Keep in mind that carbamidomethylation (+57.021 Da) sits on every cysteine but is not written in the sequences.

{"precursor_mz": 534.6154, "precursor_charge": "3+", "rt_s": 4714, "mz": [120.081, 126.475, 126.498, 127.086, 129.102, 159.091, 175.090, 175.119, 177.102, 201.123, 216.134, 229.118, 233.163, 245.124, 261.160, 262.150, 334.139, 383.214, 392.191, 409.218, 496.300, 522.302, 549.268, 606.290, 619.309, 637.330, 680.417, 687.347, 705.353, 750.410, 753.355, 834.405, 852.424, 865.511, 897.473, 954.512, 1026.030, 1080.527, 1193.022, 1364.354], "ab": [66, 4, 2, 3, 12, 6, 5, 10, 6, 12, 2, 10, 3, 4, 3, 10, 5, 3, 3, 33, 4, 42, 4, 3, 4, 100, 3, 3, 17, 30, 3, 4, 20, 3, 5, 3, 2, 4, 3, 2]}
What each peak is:
175.12 y1 +R
262.15 y2 +S
409.22 y3 +F
522.30 y4 +I
637.33 y5 +D
750.41 y6 +I
897.47 y7 +F
954.51 y8 +G
216.13 b2 +SK
549.27 b5 +AFD
705.35 b7 +VG
852.42 b8 +F
1080.53 b10 +ID
245.12 y2-NH3
392.19 y3-NH3
687.35 b7-H2O
834.41 b8-H2O
201.12 internal ID-CO
229.12 internal ID
233.16 internal FI-CO
261.16 internal FI
334.14 internal AFD
120.08 imm. F
Best hit: SKAFDVGFIDIFSR 98%
Modified residues: none; Chemical formula: C75H112N18O21; Theoretical neutral mass: 1600.8249 Da; Error: -0.4 ppm; Intensity explained: 85%; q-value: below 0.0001; From protein: Uncharacterized protein (SMACR_03336, A0A8S8ZG01); Protein's organism: Sordaria macrospora; Precursor neutral mass: 1600.824 Da; Stretches of unproven order: S1-K2, A3-D5

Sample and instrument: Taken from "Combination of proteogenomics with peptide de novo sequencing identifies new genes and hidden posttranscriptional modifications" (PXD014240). The specimen is from Sordaria macrospora. Sample details: strain: R19027 (wild type); genotype: wild type; genome: PRJNA391581; material: mycelium; time: 7 days; medium: BMM liquid medium; method: trypsin digestion, pH 8. Peptides were generated by digestion with trypsin.